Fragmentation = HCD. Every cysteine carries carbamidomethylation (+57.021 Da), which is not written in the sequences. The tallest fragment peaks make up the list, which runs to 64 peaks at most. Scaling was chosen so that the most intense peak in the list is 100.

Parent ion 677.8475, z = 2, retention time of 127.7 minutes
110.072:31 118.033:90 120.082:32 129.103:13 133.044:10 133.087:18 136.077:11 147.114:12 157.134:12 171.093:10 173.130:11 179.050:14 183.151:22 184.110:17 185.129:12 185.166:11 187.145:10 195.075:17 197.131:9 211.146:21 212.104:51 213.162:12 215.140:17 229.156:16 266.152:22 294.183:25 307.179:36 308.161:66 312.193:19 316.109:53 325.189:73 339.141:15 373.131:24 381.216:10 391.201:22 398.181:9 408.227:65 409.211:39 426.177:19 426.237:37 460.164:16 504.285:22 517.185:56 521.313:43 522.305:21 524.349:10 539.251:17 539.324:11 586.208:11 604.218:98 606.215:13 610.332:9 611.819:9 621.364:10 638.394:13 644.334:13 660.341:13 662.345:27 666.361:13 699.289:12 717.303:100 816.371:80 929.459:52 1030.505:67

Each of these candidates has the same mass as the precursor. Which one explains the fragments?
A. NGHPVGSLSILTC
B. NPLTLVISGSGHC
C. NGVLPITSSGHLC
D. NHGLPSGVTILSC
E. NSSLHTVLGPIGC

(B)
The b and y ions that match come to 1 for A, 15 for B, 1 for C, 1 for D and 2 for E.

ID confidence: confident
Identified fragments: {"179.050": "y1 +C", "316.109": "y2 +H", "373.131": "y3 +G", "460.164": "y4 +S", "517.185": "y5 +G", "604.218": "y6 +S", "717.303": "y7 +I", "816.371": "y8 +V", "929.459": "y9 +L", "1030.505": "y10 +T", "212.104": "b2 +NP", "325.189": "b3 +L", "426.237": "b4 +T", "539.324": "b5 +L", "638.394": "b6 +V", "586.208": "y6-H2O", "699.289": "y7-H2O", "611.819": "y12-H2O(2+)", "195.075": "b2-NH3", "307.179": "b3-H2O", "308.161": "b3-NH3", "408.227": "b4-H2O", "409.211": "b4-NH3", "521.313": "b5-H2O", "621.364": "b6-NH3", "184.110": "a2", "183.151": "PL-CO internal", "185.166": "LV-CO internal", "187.145": "LT-CO internal", "197.131": "LT-H2O internal", "211.146": "PL internal", "213.162": "LV internal", "215.140": "LT internal", "294.183": "PLT-H2O internal", "312.193": "PLT internal", "339.141": "GSGH internal", "524.349": "PLTLV internal", "110.072": "H immonium", "133.044": "C(cam) immonium"}